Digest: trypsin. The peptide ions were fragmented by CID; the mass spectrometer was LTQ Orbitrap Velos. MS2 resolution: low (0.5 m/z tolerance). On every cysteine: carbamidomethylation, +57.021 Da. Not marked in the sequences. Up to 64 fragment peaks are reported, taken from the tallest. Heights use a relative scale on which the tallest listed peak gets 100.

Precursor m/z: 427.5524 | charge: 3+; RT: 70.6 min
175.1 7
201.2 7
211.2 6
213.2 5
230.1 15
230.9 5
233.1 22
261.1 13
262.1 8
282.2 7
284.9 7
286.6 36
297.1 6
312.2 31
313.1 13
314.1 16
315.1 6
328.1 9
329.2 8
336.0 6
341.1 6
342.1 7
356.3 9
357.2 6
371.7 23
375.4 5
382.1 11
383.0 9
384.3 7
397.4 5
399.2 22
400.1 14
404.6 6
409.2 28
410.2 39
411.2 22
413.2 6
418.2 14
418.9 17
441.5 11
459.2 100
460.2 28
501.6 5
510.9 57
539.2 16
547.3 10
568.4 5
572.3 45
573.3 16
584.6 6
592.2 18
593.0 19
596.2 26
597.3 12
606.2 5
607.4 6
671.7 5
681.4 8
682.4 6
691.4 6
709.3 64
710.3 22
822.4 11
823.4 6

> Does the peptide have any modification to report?
Modifications to report: none.

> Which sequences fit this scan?
PYYDGIIFHR 0.99

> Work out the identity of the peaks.
175.1: y1 | 312.2: y2 | 459.2: y3 | 572.3: y4 | 371.7: y6(2+) | 510.9: y8(2+) | 592.2: y9(2+) | 261.1: b2 | 539.2: b4 | 596.2: b5 | 709.3: b6 | 822.4: b7 | 233.1: a2 | 286.6: y7(3+) or y4(2+) | 460.2: y3 M+1 | 573.3: y4 M+1 | 597.3: b5 M+1 | 710.3: b6 M+1 | 823.4: b7 M+1

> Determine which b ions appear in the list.
b2, b4, b5, b6 and b7.

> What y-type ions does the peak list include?
y1, y2, y3, y4, y6, y8 and y9.

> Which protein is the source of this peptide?
Peptidyl-prolyl cis-trans isomerase (MXAN_3764, Q1D5X7), residues 77 to 86.